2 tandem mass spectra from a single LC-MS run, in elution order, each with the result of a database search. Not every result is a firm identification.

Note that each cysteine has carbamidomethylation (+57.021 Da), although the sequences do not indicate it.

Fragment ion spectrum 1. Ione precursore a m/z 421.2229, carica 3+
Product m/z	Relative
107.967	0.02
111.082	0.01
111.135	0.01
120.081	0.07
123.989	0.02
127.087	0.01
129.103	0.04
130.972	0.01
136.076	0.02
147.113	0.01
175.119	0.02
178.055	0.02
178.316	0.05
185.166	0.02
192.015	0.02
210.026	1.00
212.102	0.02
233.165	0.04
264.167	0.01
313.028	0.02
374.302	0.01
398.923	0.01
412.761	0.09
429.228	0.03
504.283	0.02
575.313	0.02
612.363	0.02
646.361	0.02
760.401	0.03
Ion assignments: 147.113: y1; 504.283: y4; 575.313: y5; 646.361: y6; 760.401: y7; 429.228: y8++; 129.103: y1-H2O; 233.165: a2; 120.081: imm F
Candidates, best first:
1. LFSGPNAAN(+0.98)NKK	0.50
2. LFSGPNAANN(+0.98)KK	0.40
3. something unlisted	0.10
The fragments leave the site open.
Protein: Spermatid perinuclear RNA-binding protein (STRBP, Q96SI9)
Taxon: Homo sapiens

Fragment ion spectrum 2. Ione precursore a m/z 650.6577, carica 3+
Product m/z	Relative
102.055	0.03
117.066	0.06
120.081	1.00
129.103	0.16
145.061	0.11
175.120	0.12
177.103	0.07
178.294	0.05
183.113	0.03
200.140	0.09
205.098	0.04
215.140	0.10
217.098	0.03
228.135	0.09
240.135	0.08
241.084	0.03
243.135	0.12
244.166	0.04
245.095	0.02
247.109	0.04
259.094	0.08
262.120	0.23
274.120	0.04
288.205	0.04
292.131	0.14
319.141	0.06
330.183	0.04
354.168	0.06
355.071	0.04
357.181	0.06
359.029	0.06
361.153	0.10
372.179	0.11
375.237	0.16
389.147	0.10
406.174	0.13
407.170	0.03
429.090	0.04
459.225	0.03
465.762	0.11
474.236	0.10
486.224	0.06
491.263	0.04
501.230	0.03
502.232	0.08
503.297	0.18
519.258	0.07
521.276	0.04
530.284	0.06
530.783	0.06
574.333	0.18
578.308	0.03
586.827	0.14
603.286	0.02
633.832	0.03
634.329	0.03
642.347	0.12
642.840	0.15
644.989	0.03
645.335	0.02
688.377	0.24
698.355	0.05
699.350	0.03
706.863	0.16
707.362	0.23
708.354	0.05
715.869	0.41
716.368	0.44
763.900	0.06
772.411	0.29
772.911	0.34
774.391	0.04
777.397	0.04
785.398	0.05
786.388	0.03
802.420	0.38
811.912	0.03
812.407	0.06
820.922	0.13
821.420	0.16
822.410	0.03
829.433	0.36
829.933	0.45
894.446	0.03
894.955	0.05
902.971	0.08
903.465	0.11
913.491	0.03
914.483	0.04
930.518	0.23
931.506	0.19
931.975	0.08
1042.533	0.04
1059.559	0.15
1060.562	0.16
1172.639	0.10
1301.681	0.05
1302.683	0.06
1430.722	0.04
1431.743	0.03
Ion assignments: 175.120: y1; 288.205: y2; 375.237: y3; 503.297: y4; 574.333: y5; 688.377: y6; 802.420: y7; 930.518: y8; 465.762: y8++; 1059.559: y9; 530.284: y9++; 1172.639: y10; 586.827: y10++; 1301.681: y11; 1430.722: y12; 715.869: y12++; 772.411: y13++; 829.433: y14++; 902.971: y15++; 145.061: b2; 292.131: b3; 406.174: b4; 519.258: b5; 785.398: y7-NH3; 913.491: y8-NH3; 1042.533: y9-NH3; 521.276: y9-H2O++; 578.308: y10-NH3++; 642.347: y11-H2O++; 642.840: y11-NH3++; 706.863: y12-H2O++; 707.362: y12-NH3++; 763.900: y13-NH3++; 820.922: y14-NH3++; 894.446: y15-NH3++; 274.120: b3-H2O; 389.147: b4-NH3; 502.232: b5-NH3; 117.066: a2; 491.263: a5; 177.103: internal-GF-CO; 200.140: internal-NL-CO; 205.098: internal-GF; 215.140: internal-LE-CO; 228.135: internal-NL; 241.084: internal-EE-H2O; 243.135: internal-LE; 259.094: internal-EE; 262.120: internal-FN; 319.141: internal-GFN; 354.168: internal-LEE-H2O; 357.181: internal-NLE; 372.179: internal-LEE; 486.224: internal-NLEE; 102.055: imm E; 120.081: imm F; 530.783: y9++ 13C; 716.368: y12++ 13C; 772.911: y13++ 13C; 821.420: y14-NH3++ 13C; 829.933: y14++ 13C; 894.955: y15-NH3++ 13C; 903.465: y15++ 13C; 1060.562: y9 13C; 1302.683: y11 13C
Candidates, best first:
1. SGFNLEELEKNNAQSIR picked at isotope +1	0.80
2. SGFN(+0.98)LEELEKNNAQSIR	0.10
3. something unlisted	0.10
A deamidated peptide is hard to tell from a heavier isotope of the unmodified one.
Protein: Guanine nucleotide-binding protein-like 3 (GNL3, Q9BVP2)
Taxon: Homo sapiens

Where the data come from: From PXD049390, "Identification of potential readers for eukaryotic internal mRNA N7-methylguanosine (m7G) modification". Taxon: Homo sapiens. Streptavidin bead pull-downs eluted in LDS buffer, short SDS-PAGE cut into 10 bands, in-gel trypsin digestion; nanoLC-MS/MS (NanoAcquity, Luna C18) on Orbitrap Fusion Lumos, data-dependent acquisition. Conditions of this sample: strain: HepG2; material: cell lysate; extract: biotinylated RNA probe streptavidin pull-down; fraction: gel band 04. Digestion: trypsin. MS/MS acquired on Orbitrap Fusion Lumos.